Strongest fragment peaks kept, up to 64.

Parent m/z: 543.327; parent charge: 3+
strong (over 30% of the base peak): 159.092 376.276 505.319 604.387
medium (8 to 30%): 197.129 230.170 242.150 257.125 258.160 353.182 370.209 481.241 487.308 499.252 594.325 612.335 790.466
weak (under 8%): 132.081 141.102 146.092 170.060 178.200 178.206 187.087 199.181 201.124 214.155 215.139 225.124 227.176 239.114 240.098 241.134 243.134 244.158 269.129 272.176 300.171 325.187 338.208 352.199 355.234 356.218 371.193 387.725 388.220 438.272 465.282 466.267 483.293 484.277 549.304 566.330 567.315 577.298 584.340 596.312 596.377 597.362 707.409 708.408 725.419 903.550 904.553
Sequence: ELQQILIWVEK(tmt)
Certainty: high, 99%
PTMs: a TMT 6/10/11-plex tag on K11
Matched intensity: 81%
Bonds covered: 9 of 10
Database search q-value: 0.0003
Protein match: Cytochrome P450 4A14 (Cyp4a14, O35728)
Position in protein: 68-78
Taxon: Mus musculus
Fragment ions: 505.319 = y(2); 159.092 = immonium W; 604.387 = y(3); 376.276 = y(1); 353.182 = b(3)-H2O; 790.466 = y(4); 481.241 = b(4)-H2O; 230.170 = intact tag; 612.335 = b(5); 594.325 = b(5)-H2O; 257.125 = internal QQ; 487.308 = y(2)-H2O; 370.209 = internal LQQ; 499.252 = b(4); 242.150 = internal LQ; 215.139 = a(2); 725.419 = b(6); 371.193 = b(3); 243.134 = b(2); 225.124 = b(2)-H2O; 355.234 = internal QIL; 199.181 = internal IL-CO; 214.155 = internal LQ-CO; 483.293 = internal LQQI; 227.176 = internal IL; 903.550 = y(5); 300.171 = internal IW; 707.409 = b(6)-H2O; 584.340 = a(5); 244.158 = y(2)-H2O^2+; 272.176 = internal IW-CO

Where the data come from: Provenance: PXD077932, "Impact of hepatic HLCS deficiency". In terms of species, the sample is from Mus musculus. Sample conditions: run type: fraction series; material: liver; genotype: Hlcs floxed; time: 24 h fasted; tmt mix: eGFP-injected control and iCre-injected Hlcs liver knockout; fraction: 5. The peptides come from proteins digested with trypsin. Instrument = Orbitrap Fusion Lumos; fragmentation = HCD.